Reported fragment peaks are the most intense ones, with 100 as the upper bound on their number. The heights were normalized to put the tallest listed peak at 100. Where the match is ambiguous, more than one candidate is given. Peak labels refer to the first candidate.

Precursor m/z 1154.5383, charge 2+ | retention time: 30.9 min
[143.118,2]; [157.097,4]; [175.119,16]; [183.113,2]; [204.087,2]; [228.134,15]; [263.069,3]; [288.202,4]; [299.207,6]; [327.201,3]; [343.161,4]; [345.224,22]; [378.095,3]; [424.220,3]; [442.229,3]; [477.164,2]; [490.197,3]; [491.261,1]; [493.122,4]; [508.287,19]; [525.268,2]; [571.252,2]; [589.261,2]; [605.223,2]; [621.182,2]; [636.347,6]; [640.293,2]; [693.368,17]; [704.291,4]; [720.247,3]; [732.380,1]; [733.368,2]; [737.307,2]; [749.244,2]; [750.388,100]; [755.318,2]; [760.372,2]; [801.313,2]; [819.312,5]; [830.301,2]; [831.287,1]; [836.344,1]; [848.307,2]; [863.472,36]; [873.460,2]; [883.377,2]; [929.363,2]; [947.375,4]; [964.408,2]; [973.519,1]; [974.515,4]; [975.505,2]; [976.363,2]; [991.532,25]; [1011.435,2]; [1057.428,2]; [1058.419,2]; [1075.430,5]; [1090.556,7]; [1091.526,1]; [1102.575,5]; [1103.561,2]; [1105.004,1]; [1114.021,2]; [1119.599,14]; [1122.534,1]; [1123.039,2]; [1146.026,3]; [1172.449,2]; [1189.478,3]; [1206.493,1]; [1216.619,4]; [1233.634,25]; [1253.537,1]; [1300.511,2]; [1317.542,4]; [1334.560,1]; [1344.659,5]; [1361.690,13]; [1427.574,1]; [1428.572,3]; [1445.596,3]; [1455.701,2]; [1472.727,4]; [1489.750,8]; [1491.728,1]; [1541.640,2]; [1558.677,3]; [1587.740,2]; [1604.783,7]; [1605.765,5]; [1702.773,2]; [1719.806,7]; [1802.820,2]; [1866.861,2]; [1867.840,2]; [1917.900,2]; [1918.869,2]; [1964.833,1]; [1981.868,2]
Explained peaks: 175.119 is y1; 288.202 is y2; 345.224 is y3; 508.287 is y4; 636.347 is y5; 693.368 is y6; 750.388 is y7; 863.472 is y8; 991.532 is y9; 1119.599 is y10; 1233.634 is y11; 1361.690 is y12; 1489.750 is y13; 1604.783 is y14; 1719.806 is y15; 1981.868 is y17; 1105.004 is y20 2+; 157.097 is b2; 228.134 is b3; 327.201 is b4; 442.229 is b5; 589.261 is b6; 704.291 is b7; 819.312 is b8; 947.375 is b9; 1075.430 is b10; 1189.478 is b11; 1317.542 is b12; 1445.596 is b13; 1558.677 is b14; 491.261 is y4-NH3; 733.368 is y7-NH3; 1344.659 is y12-NH3; 1472.727 is y13-NH3; 1587.740 is y14-NH3; 1702.773 is y15-NH3; 1964.833 is y17-NH3; 424.220 is b5-H2O; 525.268 is b6-CH4SO; 571.252 is b6-H2O; 640.293 is b7-CH4SO; 755.318 is b8-CH4SO; 801.313 is b8-H2O; 883.377 is b9-CH4SO; 929.363 is b9-H2O; 1011.435 is b10-CH4SO; 1057.428 is b10-H2O; 1172.449 is b11-NH3; 1253.537 is b12-CH4SO; 1300.511 is b12-NH3; 1427.574 is b13-H2O; 1428.572 is b13-NH3; 1541.640 is b14-NH3; 299.207 is a4; 1122.534 is precursor-CH4SO 2+; 1146.026 is precursor-NH3 2+; 263.069 is int DM(ox); 343.161 is int GAVD; 378.095 is int DM(ox)D; 477.164 is int VDM(ox)D; 493.122 is int DM(ox)DD; 1123.039 is precursor-CH4SO 2+ isotope
Proposed peptides:
  VGAVDM(ox)DDQQNQQIGGQYGIR | 80%
  VGAVDM(ox)DDQQNQQLGGQYGIR | 15%
The I/L forms fit the peaks equally well.
Measured neutral mass: 2307.062 Da

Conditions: Sample source (organism): Stylophora pistillata. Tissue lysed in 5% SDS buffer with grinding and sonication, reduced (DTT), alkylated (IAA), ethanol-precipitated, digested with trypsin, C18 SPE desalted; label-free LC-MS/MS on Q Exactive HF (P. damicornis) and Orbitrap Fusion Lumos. Conditions of this sample: material: whole body tissue; treatment: seawater pCO2 ~940 ppm; time: 62 days; medium: seawater at 28 C; method: Q Exactive HF, label-free. The digesting enzyme was trypsin. Fragmentation = HCD.